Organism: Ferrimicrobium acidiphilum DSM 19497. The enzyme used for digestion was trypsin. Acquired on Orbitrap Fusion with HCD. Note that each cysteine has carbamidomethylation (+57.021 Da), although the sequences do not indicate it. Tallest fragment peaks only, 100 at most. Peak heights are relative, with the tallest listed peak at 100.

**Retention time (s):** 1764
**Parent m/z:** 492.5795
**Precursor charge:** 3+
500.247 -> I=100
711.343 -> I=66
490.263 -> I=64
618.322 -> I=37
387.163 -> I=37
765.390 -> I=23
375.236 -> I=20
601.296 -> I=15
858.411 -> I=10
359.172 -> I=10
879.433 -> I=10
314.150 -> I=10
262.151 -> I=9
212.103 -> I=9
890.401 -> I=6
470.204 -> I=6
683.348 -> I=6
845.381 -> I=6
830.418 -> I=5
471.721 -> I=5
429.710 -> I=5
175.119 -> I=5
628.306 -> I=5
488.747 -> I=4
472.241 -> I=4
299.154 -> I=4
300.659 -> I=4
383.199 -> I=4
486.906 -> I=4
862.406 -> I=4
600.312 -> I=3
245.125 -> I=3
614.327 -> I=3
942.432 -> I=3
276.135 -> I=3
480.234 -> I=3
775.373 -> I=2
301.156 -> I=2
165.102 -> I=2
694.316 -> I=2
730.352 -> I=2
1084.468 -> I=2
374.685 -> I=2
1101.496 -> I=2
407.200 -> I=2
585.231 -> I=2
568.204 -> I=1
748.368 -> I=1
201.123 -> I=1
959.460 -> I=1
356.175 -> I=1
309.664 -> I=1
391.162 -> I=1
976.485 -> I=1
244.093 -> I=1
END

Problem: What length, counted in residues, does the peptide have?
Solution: It contains 12 residues.

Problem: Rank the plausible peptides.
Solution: RDDLPNFQDISR
Assignment confidence: 0.99

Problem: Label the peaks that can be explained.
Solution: 500.247 (b4); 711.343 (b6); 490.263 (y4); 618.322 (y5); 387.163 (b3); 765.390 (y6); 375.236 (y3); 601.296 (y5-NH3); 858.411 (b7); 359.172 (a3); 879.433 (y7); 262.151 (y2); 212.103 (PN internal); 683.348 (a6); 830.418 (a7); 429.710 (b7++); 175.119 (y1); 488.747 (y8++); 299.154 (b5++); 300.659 (y5-H2O++); 383.199 (y6++); 486.906 (precursor-NH3+++); 862.406 (y7-NH3); 600.312 (y5-H2O); 245.125 (y2-NH3); 276.135 (FQ internal); 480.234 (y8-NH3++); 694.316 (b6-NH3); 1084.468 (b9-NH3); 374.685 (y6-NH3++); 1101.496 (b9); 748.368 (y6-NH3); 201.123 (IS internal); 959.460 (y8-NH3); 356.175 (b6++); 309.664 (y5++); 391.162 (FQD internal); 976.485 (y8); 244.093 (QD internal)

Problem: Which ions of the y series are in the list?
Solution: y1, y2, y3, y4, y5, y6, y7 and y8.

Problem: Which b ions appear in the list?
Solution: b3, b4, b5, b6, b7 and b9.

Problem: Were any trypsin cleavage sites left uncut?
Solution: 1; cleavage was missed after R1.